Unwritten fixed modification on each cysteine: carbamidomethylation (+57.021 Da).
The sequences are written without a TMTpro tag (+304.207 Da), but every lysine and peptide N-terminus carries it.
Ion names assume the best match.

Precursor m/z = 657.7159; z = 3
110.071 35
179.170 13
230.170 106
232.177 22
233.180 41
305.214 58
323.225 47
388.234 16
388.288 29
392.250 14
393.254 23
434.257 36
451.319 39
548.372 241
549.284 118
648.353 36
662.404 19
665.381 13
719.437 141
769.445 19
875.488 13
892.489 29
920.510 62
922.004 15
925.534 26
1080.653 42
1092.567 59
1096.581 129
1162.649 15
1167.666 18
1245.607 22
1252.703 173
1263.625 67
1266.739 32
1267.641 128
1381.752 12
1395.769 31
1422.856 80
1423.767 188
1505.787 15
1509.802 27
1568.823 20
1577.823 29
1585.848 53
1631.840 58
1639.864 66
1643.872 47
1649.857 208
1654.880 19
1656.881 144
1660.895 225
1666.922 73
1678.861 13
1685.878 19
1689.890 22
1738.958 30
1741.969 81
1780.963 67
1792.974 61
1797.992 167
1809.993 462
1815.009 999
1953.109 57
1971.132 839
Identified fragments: intact tag 305.21, b1 434.26, y1 451.32, y2 548.37, b2 549.28, b3 648.35, y4 719.44, y9^2 769.45, b4 1080.65, b6 1252.70, a8 1395.77, y8 1422.86, b8 1423.77, prec 1971.13
Sequence: EDVKGDGNPK, 99%
Calculated mass: 1970.1254 Da
Matched intensity: 34%
Cleavages seen: 7 of 9
Protein match: Solute carrier family 12 member 5 (Slc12a5, Q63633)
Position in protein: 37-46
Order taken from the database: G5-D6, G7-N8

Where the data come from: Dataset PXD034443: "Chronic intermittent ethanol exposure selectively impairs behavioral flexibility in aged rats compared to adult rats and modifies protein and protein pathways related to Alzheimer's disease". The sample derives from Rattus norvegicus. Experimental condition: material: hippocampus; time: young adult (8 weeks old at start); tmt mix: ethanol gavage and water gavage rats; fraction: 22. The enzyme used for digestion was trypsin. The spectra were recorded on Q Exactive HF.